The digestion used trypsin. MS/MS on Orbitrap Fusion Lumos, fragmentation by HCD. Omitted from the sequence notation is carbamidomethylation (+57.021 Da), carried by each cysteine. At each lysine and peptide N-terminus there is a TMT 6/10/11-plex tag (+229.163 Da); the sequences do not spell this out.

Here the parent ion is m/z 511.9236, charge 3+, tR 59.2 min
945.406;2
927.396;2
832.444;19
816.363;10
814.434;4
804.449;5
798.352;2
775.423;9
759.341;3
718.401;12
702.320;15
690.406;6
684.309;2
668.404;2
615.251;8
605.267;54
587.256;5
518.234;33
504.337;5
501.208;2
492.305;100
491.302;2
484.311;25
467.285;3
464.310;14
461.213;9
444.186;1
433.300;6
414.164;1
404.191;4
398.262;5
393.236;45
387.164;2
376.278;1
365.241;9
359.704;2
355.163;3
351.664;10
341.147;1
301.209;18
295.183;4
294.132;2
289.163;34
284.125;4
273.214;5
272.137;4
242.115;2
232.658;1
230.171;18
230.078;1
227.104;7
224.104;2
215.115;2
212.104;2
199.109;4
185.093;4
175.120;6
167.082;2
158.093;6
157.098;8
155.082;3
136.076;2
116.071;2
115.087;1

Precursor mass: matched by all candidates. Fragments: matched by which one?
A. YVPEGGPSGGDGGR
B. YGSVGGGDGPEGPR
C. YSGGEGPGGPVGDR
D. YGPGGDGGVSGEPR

A fits best. Series b and y, matched ions: 16 for A, 2 for B, 2 for C and 2 for D.

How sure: 99%
Marked peaks:
136.076	Imm-Y
155.082	internal GP
157.098	internal PS-CO
158.093	y1-NH3
167.082	internal PS-H2O
175.120	y1
185.093	internal PS
199.109	internal PE-CO
212.104	internal GGP
215.115	y2-NH3
224.104	internal GPS-H2O
227.104	internal PE
230.078	internal GGD
230.171	cleaved tag
242.115	internal GPS
272.137	y3-NH3
284.125	internal PEG
289.163	y3
294.132	y7-H2O++
341.147	internal PEGG
351.664	y8++
365.241	a1
387.164	y4-NH3
393.236	b1
404.191	y4
414.164	internal PSGGD
444.186	y5-NH3
461.213	y5
464.310	a2
492.305	b2
501.208	y6-NH3
518.234	y6
587.256	y7-H2O
605.267	y7
684.309	y8-H2O
690.406	a4
702.320	y8
718.401	b4
759.341	y9
775.423	b5
798.352	y10-H2O
804.449	a6
814.434	b6-H2O
816.363	y10
832.444	b6
927.396	y11-H2O
945.406	y11